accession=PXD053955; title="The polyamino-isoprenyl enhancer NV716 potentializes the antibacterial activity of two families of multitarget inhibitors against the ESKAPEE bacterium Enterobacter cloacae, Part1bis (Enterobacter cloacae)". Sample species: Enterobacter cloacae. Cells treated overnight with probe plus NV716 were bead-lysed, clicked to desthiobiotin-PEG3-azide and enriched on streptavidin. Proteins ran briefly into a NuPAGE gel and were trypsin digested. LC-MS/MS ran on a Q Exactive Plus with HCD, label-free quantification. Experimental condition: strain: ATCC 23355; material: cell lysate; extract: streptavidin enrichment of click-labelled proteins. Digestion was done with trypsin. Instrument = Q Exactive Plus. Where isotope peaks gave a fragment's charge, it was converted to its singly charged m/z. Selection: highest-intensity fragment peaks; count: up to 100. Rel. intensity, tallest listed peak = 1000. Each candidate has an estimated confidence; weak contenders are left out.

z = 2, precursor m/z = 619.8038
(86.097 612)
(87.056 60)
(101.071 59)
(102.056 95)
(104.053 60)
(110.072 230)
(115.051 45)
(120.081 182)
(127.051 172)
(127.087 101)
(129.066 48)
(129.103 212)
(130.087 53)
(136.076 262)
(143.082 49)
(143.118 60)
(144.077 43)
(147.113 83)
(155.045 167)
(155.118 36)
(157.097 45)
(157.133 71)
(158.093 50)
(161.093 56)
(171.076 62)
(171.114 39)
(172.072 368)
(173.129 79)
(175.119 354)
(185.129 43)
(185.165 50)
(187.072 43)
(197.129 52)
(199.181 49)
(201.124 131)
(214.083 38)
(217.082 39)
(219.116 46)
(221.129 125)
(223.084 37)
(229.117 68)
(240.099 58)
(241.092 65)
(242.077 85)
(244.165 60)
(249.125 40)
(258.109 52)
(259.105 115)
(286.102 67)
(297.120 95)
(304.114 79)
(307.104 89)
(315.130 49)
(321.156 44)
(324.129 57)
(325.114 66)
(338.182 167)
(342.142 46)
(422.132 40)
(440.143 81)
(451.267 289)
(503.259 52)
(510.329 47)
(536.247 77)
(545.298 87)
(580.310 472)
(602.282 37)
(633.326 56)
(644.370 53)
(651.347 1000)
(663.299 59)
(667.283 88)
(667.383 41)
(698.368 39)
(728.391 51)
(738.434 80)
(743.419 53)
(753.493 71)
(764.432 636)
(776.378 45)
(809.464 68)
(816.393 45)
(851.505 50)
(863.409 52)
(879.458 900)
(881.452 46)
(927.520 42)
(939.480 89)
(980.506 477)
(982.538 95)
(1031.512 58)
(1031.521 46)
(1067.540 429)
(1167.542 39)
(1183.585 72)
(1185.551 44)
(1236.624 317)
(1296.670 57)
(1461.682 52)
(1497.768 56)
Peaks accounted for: L/I immonium = 86.097, N immonium = 87.056, E immonium = 102.056, Y immonium = 136.076, a2 = 144.077, b2-NH3 = 155.045, int. LA-CO = 157.133, y1-NH3 = 158.093, b2 = 172.072, y1 = 175.119, int. LA = 185.129, int. DL-CO = 201.124, int. TD = 217.082, int. DL = 229.117, b3-H2O = 241.092, b3-NH3 = 242.077, b3 = 259.105, int. STD-H2O = 286.102, int. STD = 304.114, y2-NH3 = 321.156, y2 = 338.182, b4-H2O = 342.142, y3 = 451.267, y4 = 580.310, y5 = 651.347, y6 = 764.432, y7 = 879.458, y8 = 980.506, y9 = 1067.540
Rank 1: GNSTDLAELYR, confident, 99%
Chemical formula: C52H83N15O20; Error: -0.7 ppm; Explained intensity: 59%; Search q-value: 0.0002; Order not shown by the fragments: G1-N2